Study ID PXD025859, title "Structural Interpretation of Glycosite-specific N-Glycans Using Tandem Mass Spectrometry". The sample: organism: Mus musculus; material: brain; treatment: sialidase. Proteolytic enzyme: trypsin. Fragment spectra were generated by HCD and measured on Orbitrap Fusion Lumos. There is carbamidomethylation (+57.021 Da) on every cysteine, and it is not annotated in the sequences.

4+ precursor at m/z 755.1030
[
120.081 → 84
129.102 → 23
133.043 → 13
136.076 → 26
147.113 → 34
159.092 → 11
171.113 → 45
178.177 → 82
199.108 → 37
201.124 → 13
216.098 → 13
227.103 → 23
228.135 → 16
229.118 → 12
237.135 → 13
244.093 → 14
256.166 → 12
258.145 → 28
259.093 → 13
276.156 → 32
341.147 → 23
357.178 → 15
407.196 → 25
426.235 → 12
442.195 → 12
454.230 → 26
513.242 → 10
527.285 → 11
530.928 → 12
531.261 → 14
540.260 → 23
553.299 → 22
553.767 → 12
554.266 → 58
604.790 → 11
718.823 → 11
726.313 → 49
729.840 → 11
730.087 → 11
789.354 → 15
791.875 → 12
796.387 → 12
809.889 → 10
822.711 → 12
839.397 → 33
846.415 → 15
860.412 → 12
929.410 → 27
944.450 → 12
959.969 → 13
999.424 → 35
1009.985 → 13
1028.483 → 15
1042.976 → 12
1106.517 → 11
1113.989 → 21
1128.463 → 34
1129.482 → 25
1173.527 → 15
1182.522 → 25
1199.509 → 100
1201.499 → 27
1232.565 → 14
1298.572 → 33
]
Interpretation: TPENIVHGSGSQLFDHVAECLGDFMEK - near certain
Elemental formula: C130H197N35O44S2; Precursor mass error: +4.4 ppm; Explained intensity: 69%; Bonds covered: 17 of 26; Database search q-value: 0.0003; Peptide ends: one end was not made by the enzyme
Marked peaks:
ion	m/z
Imm-F	120.081
y1-H2O	129.102
Imm-C(cam)	133.043
y1	147.113
a2	171.113
b2	199.108
int SQ	216.098
int PE	227.103
int NI	228.135
int VH	237.135
int EN	244.093
y2-H2O	258.145
y2	276.156
int PEN	341.147
int ENI	357.178
y3	407.196
b4	442.195
int PENI	454.230
b11-H2O^2	531.261
b11^2	540.260
int PENIV	553.299
y4	554.266
y6	726.313
y26^4	729.840
y26^4 13C	730.087
b15^2	791.875
y7	839.397
b16^2	860.412
y8	999.424
b19^2	1009.985
y20^2	1113.989
y9	1128.463
y21-H2O^2	1173.527
y21^2	1182.522
y10	1199.509
b23^2	1232.565
y11	1298.572